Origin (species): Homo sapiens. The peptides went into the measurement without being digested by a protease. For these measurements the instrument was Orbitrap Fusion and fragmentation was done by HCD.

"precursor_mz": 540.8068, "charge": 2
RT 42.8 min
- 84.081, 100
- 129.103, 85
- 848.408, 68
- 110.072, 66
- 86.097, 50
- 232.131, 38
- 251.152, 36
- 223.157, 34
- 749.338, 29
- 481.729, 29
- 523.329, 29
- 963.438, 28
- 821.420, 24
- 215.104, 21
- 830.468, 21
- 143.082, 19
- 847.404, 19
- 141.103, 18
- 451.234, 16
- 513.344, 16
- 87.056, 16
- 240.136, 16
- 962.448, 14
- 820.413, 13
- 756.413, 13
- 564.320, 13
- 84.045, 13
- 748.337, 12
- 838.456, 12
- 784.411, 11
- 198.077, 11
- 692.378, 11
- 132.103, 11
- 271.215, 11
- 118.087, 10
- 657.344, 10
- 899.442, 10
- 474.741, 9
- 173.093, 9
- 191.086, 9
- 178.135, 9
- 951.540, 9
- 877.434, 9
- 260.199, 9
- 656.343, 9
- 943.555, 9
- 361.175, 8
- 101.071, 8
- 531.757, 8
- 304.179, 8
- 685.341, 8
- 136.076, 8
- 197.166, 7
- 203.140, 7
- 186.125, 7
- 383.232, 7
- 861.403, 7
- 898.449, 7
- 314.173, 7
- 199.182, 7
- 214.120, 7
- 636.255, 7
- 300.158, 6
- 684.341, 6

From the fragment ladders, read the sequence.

The precursor's neutral mass is 1079.599 Da, given m/z 540.8068 and charge 2+.

y series (read from the C-terminus; start 19.018, water plus a proton):
y1 132.103: +113.085 = L/I
y2 260.199: +128.096 = K
y? 830.468: +570.269 = a stretch that the mass alone does not identify
y? 943.555: +113.087 = L/I
Gap between the last y ion and the whole peptide (MH+): 137.05 = H

For the b series, read from the N-terminus and start from a proton (1.007):
b2 251.152: +250.145 = a gap that may be H + L/I (this step gives no order)
b4 451.234: +200.082 = a gap that may be A + E (this step gives no order)
b5 564.320: +113.086 = L/I
b6 692.378: +128.058 = Q
b7 821.420: +129.042 = E
Mass difference, last b ion to MH+ minus H2O: 241.18 = a gap that may be K + L/I (this step gives no order)

Putting the steps together: HL{200.082}LQEKL. This is not a full sequence. L = Leu or Ile.

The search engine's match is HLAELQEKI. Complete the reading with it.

AE accounts for the 200.082 gap (calc. 200.080).
The whole peptide comes to 1079.598 Da, against 1079.599 measured.

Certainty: 99%
Ions assigned: 84.08: Imm-K-NH3; 110.07: Imm-H; 86.10: Imm-L/I; 251.15: b2; 223.16: a2; 821.42: b7; 830.47: y7; 451.23: b4; 564.32: b5; 84.05: Imm-E-H2O; 692.38: b6; 132.10: y1; 260.20: y2; 943.56: y8; 101.07: Imm-Q; 304.18: b3-H2O; 314.17: LAE internal